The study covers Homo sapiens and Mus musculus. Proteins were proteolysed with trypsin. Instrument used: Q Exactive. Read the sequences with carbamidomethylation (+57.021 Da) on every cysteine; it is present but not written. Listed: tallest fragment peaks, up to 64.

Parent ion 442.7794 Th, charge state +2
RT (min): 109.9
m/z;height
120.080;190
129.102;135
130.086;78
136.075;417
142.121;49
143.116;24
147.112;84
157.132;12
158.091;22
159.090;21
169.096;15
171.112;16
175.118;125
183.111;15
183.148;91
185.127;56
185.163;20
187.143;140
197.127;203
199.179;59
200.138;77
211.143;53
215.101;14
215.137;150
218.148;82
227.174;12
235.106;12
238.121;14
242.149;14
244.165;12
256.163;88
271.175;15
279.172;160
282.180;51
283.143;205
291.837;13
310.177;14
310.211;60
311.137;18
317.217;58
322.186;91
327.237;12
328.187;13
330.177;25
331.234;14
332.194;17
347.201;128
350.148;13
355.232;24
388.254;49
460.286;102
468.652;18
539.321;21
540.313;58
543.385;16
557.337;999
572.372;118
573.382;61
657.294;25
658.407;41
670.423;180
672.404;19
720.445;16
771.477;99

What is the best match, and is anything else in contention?
ITIPIATR (99%)

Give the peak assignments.
175.118 [y1], 347.201 [y3], 460.286 [y4], 557.337 [y5], 279.172 [y5++], 670.423 [y6], 771.477 [y7], 215.137 [b2], 158.091 [y1-NH3], 330.177 [y3-NH3], 539.321 [y5-H2O], 540.313 [y5-NH3], 197.127 [b2-H2O], 310.211 [b3-H2O], 187.143 [a2], 157.132 [internal IA-CO], 183.148 [internal IP-CO], 185.127 [internal IA], 211.143 [internal IP], 282.180 [internal PIA]

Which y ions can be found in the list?
y1, y3, y4, y5, y6 and y7.

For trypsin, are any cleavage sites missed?
None were missed.

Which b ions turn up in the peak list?
b2.